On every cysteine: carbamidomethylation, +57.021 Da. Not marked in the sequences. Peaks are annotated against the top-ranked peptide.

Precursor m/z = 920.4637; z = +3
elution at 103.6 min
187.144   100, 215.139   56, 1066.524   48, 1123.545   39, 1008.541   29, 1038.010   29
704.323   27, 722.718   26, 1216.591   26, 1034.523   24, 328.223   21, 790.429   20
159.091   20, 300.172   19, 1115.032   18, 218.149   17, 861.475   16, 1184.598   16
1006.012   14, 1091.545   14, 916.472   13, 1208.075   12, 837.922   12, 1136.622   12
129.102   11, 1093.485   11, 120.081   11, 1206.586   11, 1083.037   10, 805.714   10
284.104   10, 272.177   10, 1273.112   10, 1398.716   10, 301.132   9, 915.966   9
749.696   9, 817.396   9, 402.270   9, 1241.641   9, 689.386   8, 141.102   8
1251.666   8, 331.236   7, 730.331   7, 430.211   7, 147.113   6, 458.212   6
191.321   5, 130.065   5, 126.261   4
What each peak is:
147.113  y1 +K
218.149  y2 +A
331.236  y3 +I
402.270  y4 +A
689.386  y7 +GTE
790.429  y8 +T
861.475  y9 +A
1008.541  y10 +F
1136.622  y11 +K
1251.666  y12 +D
1398.716  y13 +F
837.922  y15 2+ +FE
915.966  y17 2+ +GV
1038.010  y19 2+ +PM(+15.99)
1066.524  y20 2+ +G
1123.545  y21 2+ +N
1216.591  y22 2+ +W
1273.112  y23 2+ +I
215.139  b2 +TI
328.223  b3 +I
1115.032  b20 2+
129.102  y1-H2O
1006.012  y19-CH4SO 2+
1034.523  y20-CH4SO 2+
1091.545  y21-CH4SO 2+
1208.075  y22-NH3 2+
1206.586  b22-NH3 2+
187.144  a2
272.177  internal IW-CO
300.172  internal IW
301.132  internal WN
120.081  imm. F
159.091  imm. W
916.472  y17 2+ M+1
Peptide candidates:
1. TIIWNGPM(+15.99)GVFEFDKFATGTEAIAK: 99%
Molecular formula: C128H191N29O37S
Theoretical neutral mass: 2758.3676 Da
Precursor mass error: +0.6 ppm
Share of listed intensity explained: 79%
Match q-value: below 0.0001
Neutral mass: 2758.369 Da
Order not shown by the fragments: T1-I2, P7-M8, G9-V10, F11-E12, G19-T20

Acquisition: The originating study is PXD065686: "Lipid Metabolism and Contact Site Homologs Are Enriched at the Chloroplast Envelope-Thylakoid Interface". Material from Lathyrus oleraceus was analysed. Conditions of this sample: material: chloroplast membrane fraction; extract: sucrose gradient membrane fraction, in-gel tryptic digest. Peptides were produced with trypsin as the protease. The measurements were made on Orbitrap Eclipse.